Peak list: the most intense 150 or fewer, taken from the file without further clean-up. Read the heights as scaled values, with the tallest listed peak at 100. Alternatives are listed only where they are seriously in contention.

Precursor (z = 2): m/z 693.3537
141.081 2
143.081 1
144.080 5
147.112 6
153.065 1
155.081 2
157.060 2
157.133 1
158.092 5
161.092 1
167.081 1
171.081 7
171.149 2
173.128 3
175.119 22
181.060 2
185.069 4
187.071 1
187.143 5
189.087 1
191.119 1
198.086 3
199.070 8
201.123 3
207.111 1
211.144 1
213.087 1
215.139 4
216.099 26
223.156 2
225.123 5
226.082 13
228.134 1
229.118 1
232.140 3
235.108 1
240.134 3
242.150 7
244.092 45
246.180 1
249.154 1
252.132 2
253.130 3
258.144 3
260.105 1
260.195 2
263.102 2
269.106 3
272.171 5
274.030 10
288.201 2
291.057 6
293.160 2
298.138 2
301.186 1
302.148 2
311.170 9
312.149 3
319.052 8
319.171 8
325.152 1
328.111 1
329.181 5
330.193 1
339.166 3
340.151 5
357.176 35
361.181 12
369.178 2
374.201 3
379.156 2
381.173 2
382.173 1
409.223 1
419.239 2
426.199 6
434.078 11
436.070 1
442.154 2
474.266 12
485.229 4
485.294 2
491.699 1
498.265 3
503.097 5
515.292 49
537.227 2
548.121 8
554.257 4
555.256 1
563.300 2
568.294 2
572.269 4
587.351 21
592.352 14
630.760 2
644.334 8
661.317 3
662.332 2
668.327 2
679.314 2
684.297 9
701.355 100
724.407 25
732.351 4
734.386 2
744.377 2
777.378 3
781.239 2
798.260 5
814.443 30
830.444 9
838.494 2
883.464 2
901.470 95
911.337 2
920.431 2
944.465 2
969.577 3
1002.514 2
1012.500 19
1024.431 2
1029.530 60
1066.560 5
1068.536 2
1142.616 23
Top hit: NELQSIGEPVSGR
Match confidence: confident, 99%
Molecular formula: C57H96N18O22
Calculated monoisotopic mass: 1384.6947 Da
Matched intensity: 63%
Cleavages seen: 10 of 12
Neutral mass: 1384.693 Da
Stretches of unproven order: N1-E2, P9-V10
Peak assignments: y1-NH3 = 158.092, SI-CO internal = 173.128, y1 = 175.119, GE internal = 187.071, SI internal = 201.123, a2 = 216.099, b2-H2O = 226.082, y2 = 232.140, SIG-H2O internal = 240.134, LQ internal = 242.150, b2 = 244.092, SIG internal = 258.144, y3-NH3 = 302.148, y3 = 319.171, a3 = 329.181, b3-H2O = 339.166, b3-NH3 = 340.151, b3 = 357.176, b4 = 485.229, y5-NH3 = 498.265, y5 = 515.292, b5-H2O = 554.257, b5-H2O 13C = 555.256, y11-NH3^2+ = 563.300, b5 = 572.269, y6 = 644.334, b6-NH3 = 668.327, y7 = 701.355, y8 = 814.443, y9-H2O = 883.464, y9 = 901.470, y10-NH3 = 1012.500, y10 = 1029.530, y11 = 1142.616

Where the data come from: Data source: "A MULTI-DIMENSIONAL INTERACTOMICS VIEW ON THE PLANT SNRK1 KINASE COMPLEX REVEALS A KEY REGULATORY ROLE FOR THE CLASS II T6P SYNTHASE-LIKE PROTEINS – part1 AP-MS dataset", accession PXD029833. The sample derives from Arabidopsis thaliana. Proteolysis: trypsin.